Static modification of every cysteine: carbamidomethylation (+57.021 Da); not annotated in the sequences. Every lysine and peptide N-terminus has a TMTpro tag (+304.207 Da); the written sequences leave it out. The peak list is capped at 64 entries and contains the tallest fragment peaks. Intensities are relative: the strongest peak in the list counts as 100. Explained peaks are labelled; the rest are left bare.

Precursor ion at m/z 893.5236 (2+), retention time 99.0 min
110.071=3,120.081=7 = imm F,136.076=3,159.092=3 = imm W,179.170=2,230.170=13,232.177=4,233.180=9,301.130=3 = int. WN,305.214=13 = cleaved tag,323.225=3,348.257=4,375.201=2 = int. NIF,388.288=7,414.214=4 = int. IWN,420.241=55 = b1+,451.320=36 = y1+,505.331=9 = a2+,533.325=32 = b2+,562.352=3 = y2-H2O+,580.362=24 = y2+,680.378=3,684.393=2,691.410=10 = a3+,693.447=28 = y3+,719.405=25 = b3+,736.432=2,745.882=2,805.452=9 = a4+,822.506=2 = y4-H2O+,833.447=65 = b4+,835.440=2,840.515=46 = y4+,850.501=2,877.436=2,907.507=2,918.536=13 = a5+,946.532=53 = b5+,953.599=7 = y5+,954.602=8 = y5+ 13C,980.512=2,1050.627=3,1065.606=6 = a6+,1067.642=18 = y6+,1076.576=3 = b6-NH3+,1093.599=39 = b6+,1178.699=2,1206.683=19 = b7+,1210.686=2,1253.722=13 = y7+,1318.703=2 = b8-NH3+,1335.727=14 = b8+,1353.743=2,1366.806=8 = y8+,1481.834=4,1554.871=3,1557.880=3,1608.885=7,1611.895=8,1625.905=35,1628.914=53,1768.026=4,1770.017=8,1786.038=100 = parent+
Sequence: DIWNIFLEK
Chance of being right: 99%
Molecular formula: C73[13C]14H134N14[15N]4O21 | Calculated mass: 1785.0322 Da | Share of listed intensity explained: 77% | Cleavages seen: 8 of 8 | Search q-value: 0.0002 | Protein match: Rho guanine nucleotide exchange factor 11 (Arhgef11, Q9ES67) | Species: Rattus norvegicus | Residues the ladder does not order: none

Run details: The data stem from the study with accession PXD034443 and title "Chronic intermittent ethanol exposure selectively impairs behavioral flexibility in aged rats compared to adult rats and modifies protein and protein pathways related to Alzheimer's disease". Sample organism: Rattus norvegicus. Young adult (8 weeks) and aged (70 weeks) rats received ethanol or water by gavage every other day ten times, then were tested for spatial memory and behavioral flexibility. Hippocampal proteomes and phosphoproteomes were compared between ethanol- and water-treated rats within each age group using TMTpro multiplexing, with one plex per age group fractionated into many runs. Sample details: material: hippocampus; time: aged (70 weeks old at start); tmt mix: ethanol gavage and water gavage rats; fraction: 16. Digestion of the proteins employed trypsin. Measurements were performed with Q Exactive HF as the instrument.